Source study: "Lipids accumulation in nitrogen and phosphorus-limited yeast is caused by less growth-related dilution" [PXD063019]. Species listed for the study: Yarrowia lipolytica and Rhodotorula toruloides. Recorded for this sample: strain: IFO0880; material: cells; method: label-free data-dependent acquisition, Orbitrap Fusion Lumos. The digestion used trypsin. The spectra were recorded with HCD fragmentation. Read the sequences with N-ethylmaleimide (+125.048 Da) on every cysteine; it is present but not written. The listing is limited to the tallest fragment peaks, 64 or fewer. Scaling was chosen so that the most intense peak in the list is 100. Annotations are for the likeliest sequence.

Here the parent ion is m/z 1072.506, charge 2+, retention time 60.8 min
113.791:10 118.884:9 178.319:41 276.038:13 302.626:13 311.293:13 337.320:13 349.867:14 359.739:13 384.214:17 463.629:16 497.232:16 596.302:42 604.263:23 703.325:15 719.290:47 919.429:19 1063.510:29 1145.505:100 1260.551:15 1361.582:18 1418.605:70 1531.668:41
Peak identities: 604.263 y5; 719.290 y6; 919.429 y8; 1145.505 y10; 1260.551 y11; 1361.582 y12; 1418.605 y13; 1531.668 y14; 497.232 b5-NH3; 596.302 b6-NH3; 1063.510 prec-H2O(2+)
Candidate sequences:
#1 QTGINVLGTDPESIDNAEDR, highly likely, 90%
Mods: none | Molecular formula: C87H142N26O37 | Share of listed intensity explained: 69% | Precursor neutral mass: 2142.997 Da